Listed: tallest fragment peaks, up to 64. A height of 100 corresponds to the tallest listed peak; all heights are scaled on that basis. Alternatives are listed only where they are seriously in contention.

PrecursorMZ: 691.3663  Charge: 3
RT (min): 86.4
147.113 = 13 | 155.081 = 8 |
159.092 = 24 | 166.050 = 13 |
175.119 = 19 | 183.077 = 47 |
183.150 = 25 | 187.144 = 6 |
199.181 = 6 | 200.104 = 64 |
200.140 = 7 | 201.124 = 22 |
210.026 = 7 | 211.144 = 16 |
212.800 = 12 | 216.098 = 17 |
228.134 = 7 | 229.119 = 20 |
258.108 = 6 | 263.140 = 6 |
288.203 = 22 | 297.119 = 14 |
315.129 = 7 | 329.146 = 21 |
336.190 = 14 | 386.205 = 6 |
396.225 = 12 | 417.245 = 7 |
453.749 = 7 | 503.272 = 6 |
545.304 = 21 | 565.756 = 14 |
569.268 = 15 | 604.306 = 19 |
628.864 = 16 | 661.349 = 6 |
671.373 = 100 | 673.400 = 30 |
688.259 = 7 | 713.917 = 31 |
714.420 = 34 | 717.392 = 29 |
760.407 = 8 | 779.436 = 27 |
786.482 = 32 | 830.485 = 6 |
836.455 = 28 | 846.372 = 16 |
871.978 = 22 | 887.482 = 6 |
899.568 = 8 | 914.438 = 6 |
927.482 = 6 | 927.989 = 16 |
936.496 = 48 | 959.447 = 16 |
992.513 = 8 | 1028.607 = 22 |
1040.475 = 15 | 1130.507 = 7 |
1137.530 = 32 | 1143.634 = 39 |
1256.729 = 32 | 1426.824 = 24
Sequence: AQEANMGLLDEILKQEIR isolated at M+1
Match confidence: 0.90
Chemical formula: C88H151N25O30S; Share of listed intensity explained: 57%; Cleavages seen: 15 of 17; Order not shown by the fragments: A1-Q2, G7-L8
Ion assignments: 175.119 = y1 | 183.077 = b2-NH3 | 200.104 = b2 | 201.124 = internal-LD-CO | 229.119 = internal-LD | 258.108 = internal-QE | 288.203 = y2 | 297.119 = internal-EAN-H2O | 315.129 = internal-EAN | 329.146 = b3 | 386.205 = internal-KQE | 417.245 = y3 | 545.304 = y4 | 628.864 = y10^2 | 673.400 = y5 | 713.917 = y12^2 | 714.420 = y12^2 M+1 | 779.436 = y13^2 | 786.482 = y6 | 836.455 = y14^2 | 871.978 = y15^2 | 899.568 = y7 | 927.482 = y16-H2O^2 | 927.989 = y16-NH3^2 | 936.496 = y16^2 | 1028.607 = y8 | 1143.634 = y9 | 1256.729 = y10 | 1426.824 = y12

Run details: Sample from Homo sapiens. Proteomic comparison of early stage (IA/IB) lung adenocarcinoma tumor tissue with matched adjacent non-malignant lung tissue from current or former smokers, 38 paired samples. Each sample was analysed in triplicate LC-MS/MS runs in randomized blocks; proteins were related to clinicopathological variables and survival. Sample conditions: material: lung tissue; clinical group: lung adenocarcinoma tumor; method: nanoLC-MS/MS, Q Exactive Plus, data-dependent, label-free. Digested with trypsin. Note that fragmentation was by HCD.